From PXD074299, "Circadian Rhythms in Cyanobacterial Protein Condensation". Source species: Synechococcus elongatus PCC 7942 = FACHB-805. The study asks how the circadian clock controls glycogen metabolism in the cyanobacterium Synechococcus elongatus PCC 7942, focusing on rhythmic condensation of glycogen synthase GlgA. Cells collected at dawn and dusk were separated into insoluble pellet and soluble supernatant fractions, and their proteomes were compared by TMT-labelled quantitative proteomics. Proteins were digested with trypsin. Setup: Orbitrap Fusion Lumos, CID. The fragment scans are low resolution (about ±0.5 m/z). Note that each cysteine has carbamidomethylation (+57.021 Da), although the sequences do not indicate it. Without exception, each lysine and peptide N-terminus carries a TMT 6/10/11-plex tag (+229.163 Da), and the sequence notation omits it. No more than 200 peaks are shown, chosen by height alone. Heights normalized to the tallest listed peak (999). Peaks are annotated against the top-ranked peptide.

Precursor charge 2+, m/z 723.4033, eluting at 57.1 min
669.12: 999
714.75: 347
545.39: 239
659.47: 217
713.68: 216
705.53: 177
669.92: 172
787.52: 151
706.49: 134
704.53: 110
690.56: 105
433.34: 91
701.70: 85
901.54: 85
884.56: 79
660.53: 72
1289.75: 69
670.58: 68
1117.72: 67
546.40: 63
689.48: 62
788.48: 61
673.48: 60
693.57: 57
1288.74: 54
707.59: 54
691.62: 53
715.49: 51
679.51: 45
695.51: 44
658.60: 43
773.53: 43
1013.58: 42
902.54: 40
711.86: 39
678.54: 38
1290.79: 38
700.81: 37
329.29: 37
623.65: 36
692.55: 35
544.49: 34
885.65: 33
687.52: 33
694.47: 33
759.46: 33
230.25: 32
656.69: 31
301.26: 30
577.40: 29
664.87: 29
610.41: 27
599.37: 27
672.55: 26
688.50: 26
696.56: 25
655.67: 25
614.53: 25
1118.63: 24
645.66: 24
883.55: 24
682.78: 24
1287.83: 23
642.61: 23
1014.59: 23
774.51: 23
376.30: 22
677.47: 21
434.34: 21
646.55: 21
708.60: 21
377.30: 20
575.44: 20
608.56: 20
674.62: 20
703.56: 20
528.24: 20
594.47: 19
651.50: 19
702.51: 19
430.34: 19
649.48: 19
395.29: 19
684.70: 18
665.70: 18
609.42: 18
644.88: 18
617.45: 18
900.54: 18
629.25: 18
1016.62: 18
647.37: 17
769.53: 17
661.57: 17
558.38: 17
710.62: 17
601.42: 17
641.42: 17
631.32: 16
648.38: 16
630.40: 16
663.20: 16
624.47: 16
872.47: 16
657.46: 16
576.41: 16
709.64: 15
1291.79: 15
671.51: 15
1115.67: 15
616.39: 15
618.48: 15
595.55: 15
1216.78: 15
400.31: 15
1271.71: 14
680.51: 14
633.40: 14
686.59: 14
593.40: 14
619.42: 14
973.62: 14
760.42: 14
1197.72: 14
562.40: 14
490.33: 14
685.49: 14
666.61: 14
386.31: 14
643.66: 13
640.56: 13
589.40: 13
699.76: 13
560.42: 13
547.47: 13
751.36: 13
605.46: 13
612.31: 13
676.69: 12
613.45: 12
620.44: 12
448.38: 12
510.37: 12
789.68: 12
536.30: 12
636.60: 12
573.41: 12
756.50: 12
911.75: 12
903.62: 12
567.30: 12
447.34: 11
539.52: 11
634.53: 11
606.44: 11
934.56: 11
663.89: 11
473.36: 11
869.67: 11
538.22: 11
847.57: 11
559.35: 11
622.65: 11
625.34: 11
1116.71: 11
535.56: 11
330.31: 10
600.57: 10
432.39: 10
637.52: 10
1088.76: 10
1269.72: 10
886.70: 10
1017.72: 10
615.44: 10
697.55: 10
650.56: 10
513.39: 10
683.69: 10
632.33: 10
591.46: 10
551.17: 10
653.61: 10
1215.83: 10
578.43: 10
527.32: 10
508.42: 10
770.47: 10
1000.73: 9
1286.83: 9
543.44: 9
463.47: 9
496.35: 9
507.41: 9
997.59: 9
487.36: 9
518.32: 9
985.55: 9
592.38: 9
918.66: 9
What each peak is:
376.30	y1
433.34	y2
659.47	y4
773.53	y5
901.54	y6
1117.72	y8
329.29	b1
545.39	b3
673.48	b4
787.52	b5
1013.58	b7
544.49	y3-18
883.55	y6-18
301.26	a1
759.46	a5
714.75	precursor-18(2+)
434.34	y2+i
546.40	b3+i
660.53	y4+i
674.62	b4+i
774.51	y5+i
788.48	b5+i
902.54	y6+i
1014.59	b7+i
1118.63	y8+i
Candidate: VTDQNPEGK [confident]
Calculated mass: 1444.7928 Da
Precursor mass error: -0.5 ppm
Bond coverage: 6 of 8
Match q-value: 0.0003
Precursor neutral mass: 1444.792 Da
Order not fixed by the main ion series: T2-D3, P6-E7